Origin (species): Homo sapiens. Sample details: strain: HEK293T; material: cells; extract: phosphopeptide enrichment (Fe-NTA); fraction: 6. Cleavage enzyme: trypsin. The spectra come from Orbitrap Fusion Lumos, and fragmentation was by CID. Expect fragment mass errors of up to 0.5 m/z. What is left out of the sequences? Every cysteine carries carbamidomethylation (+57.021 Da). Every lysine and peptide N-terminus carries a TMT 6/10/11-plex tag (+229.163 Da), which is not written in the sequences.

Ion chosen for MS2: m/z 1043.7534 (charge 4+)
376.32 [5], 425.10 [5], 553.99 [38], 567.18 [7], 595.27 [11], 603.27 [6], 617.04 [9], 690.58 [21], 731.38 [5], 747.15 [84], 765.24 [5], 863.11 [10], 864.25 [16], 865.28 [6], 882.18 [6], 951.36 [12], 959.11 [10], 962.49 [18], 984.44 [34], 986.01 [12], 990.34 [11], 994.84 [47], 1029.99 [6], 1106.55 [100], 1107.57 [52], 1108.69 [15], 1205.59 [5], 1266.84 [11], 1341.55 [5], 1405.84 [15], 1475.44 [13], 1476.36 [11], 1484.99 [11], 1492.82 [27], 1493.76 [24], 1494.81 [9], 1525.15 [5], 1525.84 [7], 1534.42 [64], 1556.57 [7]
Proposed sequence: GTNVMVTHYFLPPDDAVPS(+79.97)DDDLGTVPDYNQLK 70% / GTNVMVTHYFLPPDDAVPSDDDLGT(+79.97)VPDYNQLK 20%
The doubt is over which residue is modified.
Source protein: Host cell factor 1 (HCFC1, P51610) | Location: 1820-1852 | Species: Homo sapiens | Neutral mass: 4170.984 Da
Interpreted peaks for the leading candidate: 376.32 = y1 | 553.99 = y7++ | 603.27 = y8++ | 617.04 = y3 or b9++ | 690.58 = b10++ | 731.38 = y4 | 747.15 = b11++ | 959.11 = b15++ | 994.84 = b16++ or y15++ | 1106.55 = y7 | 1107.57 = y7 iso1 | 1205.59 = y8 | 1484.99 = b26-H3PO4++ | 1492.82 = b11 | 1493.76 = b11 iso1